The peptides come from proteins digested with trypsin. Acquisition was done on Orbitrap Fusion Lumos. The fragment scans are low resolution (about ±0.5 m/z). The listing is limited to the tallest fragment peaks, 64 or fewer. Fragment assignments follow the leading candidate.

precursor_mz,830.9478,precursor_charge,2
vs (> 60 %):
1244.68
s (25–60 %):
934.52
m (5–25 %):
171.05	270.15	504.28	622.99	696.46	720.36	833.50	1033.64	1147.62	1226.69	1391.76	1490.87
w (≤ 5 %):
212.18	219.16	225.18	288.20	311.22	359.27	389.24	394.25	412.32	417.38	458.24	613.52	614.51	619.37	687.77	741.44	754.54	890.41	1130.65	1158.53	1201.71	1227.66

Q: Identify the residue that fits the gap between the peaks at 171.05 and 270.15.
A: The gap equals 99.10 and corresponds to valine (V), which has a residue mass of 99.07.

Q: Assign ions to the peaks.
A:
171.05 → b2
270.15 → b3
288.20 → y2
389.24 → a4
504.28 → y4
619.37 → y5
622.99 → y11 2+
696.46 → y12 2+
720.36 → y6
833.50 → y7
934.52 → y8
1033.64 → y9
1130.65 → y10-NH3
1147.62 → y10
1244.68 → y11
1391.76 → y12
1490.87 → y13

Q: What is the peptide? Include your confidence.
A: AVVFPNVTITDSEIR
Chance of being right: 99%

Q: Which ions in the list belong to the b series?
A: b2 and b3.

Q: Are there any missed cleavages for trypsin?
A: Missed sites: 0.

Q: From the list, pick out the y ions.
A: y2, y4, y5, y6, y7, y8, y9, y10, y11, y12 and y13.